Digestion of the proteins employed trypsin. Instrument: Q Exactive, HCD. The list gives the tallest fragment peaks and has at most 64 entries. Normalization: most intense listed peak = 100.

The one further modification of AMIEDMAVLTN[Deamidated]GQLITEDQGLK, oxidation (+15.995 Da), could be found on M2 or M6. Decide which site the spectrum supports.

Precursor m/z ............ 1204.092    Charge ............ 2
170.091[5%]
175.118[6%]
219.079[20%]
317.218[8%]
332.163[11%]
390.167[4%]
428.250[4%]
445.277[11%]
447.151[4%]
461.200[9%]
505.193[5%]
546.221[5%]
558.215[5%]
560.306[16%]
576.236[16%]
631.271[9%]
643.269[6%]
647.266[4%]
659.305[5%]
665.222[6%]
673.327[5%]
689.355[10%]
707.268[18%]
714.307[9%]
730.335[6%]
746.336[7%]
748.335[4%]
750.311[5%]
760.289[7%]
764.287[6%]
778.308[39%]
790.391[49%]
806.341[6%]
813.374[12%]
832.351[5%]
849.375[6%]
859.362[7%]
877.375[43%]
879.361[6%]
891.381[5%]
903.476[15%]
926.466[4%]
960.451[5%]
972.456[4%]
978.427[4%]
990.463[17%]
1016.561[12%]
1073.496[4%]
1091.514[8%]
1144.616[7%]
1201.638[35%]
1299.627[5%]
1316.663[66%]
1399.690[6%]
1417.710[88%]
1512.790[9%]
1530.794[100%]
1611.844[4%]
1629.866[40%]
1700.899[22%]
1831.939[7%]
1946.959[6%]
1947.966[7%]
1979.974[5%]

So it is M2: AM[Oxidation]IEDMAVLTN[Deamidated]GQLITEDQGLK. Localization to M2 is in line with b2+ at 219.079, b3+ at 332.163 and b5+ at 576.236; localization to M6 is not.

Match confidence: firm, 99%
Fragment ions:
219.08	b2+
317.22	y3+
332.16	b3+
390.17	internal M[Oxidation]IE
428.25	y4-NH3+
445.28	y4+
447.15	internal EDMA
461.20	b4+
505.19	internal M[Oxidation]IED
558.22	b5-H2O+
560.31	y5+
576.24	b5+
643.27	b6-CH4SO+
707.27	b6+
714.31	b7-CH4SO+
750.31	a7+
778.31	b7+
790.39	y7+
813.37	b8-CH4SO+
849.38	a8+
859.36	b8-H2O+
877.38	b8+
903.48	y8+
926.47	b9-CH4SO+
972.46	b9-H2O+
990.46	b9+
1016.56	y9+
1073.50	b10-H2O+
1091.51	b10+
1144.62	y10+
1201.64	y11+
1299.63	y12-NH3+
1316.66	y12+
1399.69	y13-H2O+
1417.71	y13+
1512.79	y14-H2O+
1530.79	y14+
1611.84	y15-H2O+
1629.87	y15+
1700.90	y16+
1831.94	y17+
1946.96	y18+
1947.97	y18+ 13C